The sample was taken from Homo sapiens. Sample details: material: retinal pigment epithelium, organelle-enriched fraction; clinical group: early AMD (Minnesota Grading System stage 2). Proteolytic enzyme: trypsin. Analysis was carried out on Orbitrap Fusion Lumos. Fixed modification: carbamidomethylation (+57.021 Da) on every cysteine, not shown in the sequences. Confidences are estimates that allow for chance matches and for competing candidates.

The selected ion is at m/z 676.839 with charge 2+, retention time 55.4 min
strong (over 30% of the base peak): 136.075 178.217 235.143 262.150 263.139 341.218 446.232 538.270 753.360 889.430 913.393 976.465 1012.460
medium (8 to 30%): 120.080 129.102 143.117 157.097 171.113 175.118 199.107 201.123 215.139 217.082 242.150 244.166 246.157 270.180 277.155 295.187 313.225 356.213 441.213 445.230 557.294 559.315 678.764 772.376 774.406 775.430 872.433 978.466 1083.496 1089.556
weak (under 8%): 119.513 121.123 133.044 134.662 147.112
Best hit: VGLAVCNTPHER - 0.99
Formula: C56H93N19O18S
Calculated mass: 1351.6667 Da
Intensity explained: 35%
Backbone bonds with an ion: 7 of 11
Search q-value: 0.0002
Source protein: NADH dehydrogenase [ubiquinone] 1 alpha subcomplex subunit 5 (NDUFA5, Q16718)
Taxon: Homo sapiens
Neutral mass: 1351.663 Da
Stretches of unproven order: V1-G2, N7-T8, P9-E11
Marked peaks: y1 +R = 175.12, y4 +PHE = 538.27, y6 +NT = 753.36, y7 +C = 913.39, y8 +V = 1012.46, y9 +A = 1083.50, b2 +VG = 157.10, b3 +L = 270.18, b4 +A = 341.22, a2 = 129.10, a4 = 313.23, int. GLA = 242.15, imm. C(cam) = 133.04